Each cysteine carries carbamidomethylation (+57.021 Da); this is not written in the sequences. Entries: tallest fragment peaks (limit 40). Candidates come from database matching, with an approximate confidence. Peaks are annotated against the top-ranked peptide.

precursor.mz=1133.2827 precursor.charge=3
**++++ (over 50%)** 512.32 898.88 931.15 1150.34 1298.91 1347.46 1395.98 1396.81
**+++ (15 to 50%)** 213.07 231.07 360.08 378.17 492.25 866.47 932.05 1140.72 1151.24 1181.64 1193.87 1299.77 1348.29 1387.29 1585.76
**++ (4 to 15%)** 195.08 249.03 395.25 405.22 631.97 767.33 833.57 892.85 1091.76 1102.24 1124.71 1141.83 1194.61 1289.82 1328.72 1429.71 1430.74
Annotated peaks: nothing assigned
Ranked matches: none found
Measured neutral mass: 3396.826 Da

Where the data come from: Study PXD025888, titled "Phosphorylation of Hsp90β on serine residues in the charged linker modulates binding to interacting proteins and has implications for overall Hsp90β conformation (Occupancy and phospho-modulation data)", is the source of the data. This sample is of Homo sapiens origin. These spectra were measured on Orbitrap Fusion. Fragment masses are of low resolution, good to about 0.5 m/z.